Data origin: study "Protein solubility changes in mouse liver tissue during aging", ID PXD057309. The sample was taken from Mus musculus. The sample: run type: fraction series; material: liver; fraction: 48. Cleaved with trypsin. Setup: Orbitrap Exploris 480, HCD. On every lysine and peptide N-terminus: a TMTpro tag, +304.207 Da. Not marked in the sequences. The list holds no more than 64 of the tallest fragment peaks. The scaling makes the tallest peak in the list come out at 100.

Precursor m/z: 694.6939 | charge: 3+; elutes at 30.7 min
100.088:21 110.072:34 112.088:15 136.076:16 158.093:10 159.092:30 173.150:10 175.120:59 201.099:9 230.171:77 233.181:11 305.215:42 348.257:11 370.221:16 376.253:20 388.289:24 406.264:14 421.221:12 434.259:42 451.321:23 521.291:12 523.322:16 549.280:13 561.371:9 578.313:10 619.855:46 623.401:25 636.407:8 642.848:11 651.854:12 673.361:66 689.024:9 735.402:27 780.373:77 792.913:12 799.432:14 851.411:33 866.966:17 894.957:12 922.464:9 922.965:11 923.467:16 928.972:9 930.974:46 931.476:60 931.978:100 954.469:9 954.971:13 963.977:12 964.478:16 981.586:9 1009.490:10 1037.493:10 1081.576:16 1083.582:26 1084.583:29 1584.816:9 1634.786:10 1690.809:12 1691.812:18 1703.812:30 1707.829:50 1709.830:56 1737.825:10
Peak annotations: 175.120 [y1 +R], 651.854 [y7^2], 434.259 [b1 +E], 521.291 [b2 +S], 578.313 [b3 +G], 780.373 [b5 +SD], 851.411 [b6 +A], 1037.493 [b7 +W], 735.402 [b8^2 +K], 799.432 [b9^2 +Q], 158.093 [y1-17], 421.221 [y3-64], 549.280 [y4-64], 981.586 [y5-64], 619.855 [y7-64^2], 1584.816 [y11-64], 406.264 [a1], 1009.490 [a7], 673.361 [parent-64^3], 689.024 [parent-17^3], 112.088 [immonium R-17], 136.076 [immonium Y], 159.092 [immonium W], 305.215 [cleaved tag]
Assignment: ESGSDAWKQYM[+15.9949]R
How sure: 0.99
Other contenders: nothing close
Elemental formula: C78[13C]14H142N20[15N]4O28S; Theoretical neutral mass: 2081.0497 Da; Precursor error: +4.9 ppm; Explained intensity: 39%; Bonds covered: 9 of 11; Protein: Alpha-aminoadipic semialdehyde dehydrogenase (Aldh7a1, Q9DBF1); Species: Mus musculus